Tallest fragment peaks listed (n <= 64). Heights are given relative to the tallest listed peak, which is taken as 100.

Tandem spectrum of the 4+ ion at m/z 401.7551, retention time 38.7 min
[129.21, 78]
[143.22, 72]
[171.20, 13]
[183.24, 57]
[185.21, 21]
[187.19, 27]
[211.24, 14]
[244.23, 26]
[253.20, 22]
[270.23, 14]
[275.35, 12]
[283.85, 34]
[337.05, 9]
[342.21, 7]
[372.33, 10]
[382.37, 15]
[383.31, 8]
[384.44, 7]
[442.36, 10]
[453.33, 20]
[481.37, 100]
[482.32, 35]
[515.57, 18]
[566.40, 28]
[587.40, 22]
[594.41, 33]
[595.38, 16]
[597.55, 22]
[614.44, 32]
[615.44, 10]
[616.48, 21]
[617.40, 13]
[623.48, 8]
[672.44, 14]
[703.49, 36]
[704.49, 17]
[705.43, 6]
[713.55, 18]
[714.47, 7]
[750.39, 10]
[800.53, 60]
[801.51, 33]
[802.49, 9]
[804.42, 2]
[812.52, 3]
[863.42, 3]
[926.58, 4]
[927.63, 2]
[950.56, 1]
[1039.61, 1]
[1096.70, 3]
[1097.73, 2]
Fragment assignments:
mz,ion
616.48,y5
703.49,y6 +S
800.53,y7 +P
270.23,b2 +IR
481.37,b4 +PN
594.41,b5 +L
804.42,b7 +PI
129.21,y1-H2O
253.20,b2-NH3
442.36,b8-H2O^2
453.33,a4
566.40,a5
482.32,b4 M+1
595.38,b5 M+1
704.49,y6 M+1
801.51,y7 M+1
Best hit: IRPNLPIPSTVLRK
Estimated confidence: 99%
PTMs: none
Calculated mass: 1602.9933 Da
Error: -1.3 ppm
Matched intensity: 49%
Bonds covered: 6 of 13
Protein match: Zinc finger protein 318 (Znf318, Q99PP2)
Position in protein: 1373-1386
Species: Mus musculus

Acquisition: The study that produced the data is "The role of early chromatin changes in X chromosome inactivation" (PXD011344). Organism(s): Mus musculus. Digestion of the proteins employed trypsin. Note that the data were acquired on Orbitrap Fusion with HCD fragmentation. Expect fragment mass errors of up to 0.5 m/z.